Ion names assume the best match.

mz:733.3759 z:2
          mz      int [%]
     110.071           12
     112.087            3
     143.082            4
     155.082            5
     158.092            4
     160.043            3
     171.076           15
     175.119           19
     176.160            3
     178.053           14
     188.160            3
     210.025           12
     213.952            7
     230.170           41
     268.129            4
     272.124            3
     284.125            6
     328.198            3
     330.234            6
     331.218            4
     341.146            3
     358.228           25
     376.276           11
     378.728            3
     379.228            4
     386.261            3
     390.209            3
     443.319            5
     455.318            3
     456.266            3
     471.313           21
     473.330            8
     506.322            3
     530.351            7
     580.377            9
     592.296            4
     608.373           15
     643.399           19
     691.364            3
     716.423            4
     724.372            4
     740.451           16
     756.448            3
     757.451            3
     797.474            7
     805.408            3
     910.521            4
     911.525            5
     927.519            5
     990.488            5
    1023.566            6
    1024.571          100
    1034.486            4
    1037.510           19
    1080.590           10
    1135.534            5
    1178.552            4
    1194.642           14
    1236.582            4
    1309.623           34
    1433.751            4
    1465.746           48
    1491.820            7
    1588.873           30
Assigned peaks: 1465.746 = precursor; 230.170 = tag ion; 175.119 = y1; 990.488 = b7; 1135.534 = y10; 158.092 = y1-17; 331.218 = b1; 724.372 = precursor-18^2; 1178.552 = b9; 592.296 = b3; 1034.486 = y9; 691.364 = b4; 112.087 = imm. R-17; 328.198 = y3-17; 805.408 = b5
Proposed peptides:
  [TMT6plex]-TTC[Carbamidomethyl]VNANMGIR, 0.90
Modifications: a TMT 6/10/11-plex tag on the N-terminus and carbamidomethylation on C3
Formula: C56[13C]4H105N18[15N]O19S2
Intensity explained: 23%
Bonds covered: 8 of 10
From protein: Neurobeachin-like protein 1 (NBEAL1, Q6ZS30)
Residues: 482-492
Order taken from the database: A6-N7, M8-G9

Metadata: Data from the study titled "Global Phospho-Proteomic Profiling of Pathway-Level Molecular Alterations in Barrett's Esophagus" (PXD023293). Sample source (organism): Homo sapiens. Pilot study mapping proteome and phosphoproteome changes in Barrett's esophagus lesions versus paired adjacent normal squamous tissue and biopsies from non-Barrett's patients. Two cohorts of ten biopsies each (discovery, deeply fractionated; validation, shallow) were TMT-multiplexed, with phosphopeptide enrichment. Digested with trypsin. Data acquired on Q Exactive HF-X. Fragment peaks have been charge-reduced to 1+ wherever their charge could be determined.